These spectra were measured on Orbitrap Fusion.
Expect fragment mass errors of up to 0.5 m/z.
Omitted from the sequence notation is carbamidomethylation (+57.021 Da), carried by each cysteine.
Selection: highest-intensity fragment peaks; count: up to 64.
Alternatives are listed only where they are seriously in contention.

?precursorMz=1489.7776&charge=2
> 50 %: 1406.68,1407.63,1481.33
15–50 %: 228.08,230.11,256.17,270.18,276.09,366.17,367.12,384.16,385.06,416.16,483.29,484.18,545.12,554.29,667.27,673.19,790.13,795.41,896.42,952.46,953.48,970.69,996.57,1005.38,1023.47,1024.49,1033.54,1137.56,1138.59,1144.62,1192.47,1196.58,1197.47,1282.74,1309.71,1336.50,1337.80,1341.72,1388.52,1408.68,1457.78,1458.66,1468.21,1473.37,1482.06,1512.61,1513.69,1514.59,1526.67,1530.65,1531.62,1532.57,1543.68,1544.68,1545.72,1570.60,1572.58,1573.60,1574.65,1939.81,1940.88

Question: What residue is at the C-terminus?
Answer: Lysine, i.e. K.

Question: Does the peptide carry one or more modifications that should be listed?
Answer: Yes. To be listed: a heavy SILAC label on K27.

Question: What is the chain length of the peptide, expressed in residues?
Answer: The peptide has 27 residues.

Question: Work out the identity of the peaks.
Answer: y2 +TK(+8) (256.17), y3 +Q (384.16), y4 +V (483.29), y5 +A (554.29), y6 +L (667.27), y7 +Q (795.41), y8 +T (896.42), y9 +Q (1024.49), y10 +L (1137.56), y12 +GD (1309.71), y13 +P (1406.68), y14 +H (1543.68), y18^2 (970.69), y21^2 +NFS (1144.62), b4 (416.16), b8 (952.46), b12 (1336.50), b14 +VH (1572.58), y3-H2O (366.17), y3-NH3 (367.12), y14-NH3 (1526.67), b3-H2O (270.18), b5-H2O (545.12), b6-H2O (673.19), y4 13C (484.18), b8 13C (953.48), y10 13C (1138.59), y13 13C (1407.63), y14 13C (1544.68)

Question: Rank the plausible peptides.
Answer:
#1 TSVQFQNFSPTVVHPGDLQTQLAVQTK(+8) (very strong, 99%)

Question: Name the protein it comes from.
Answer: AP-2 complex subunit alpha-1 (AP2A1, O95782), residues 784 to 810.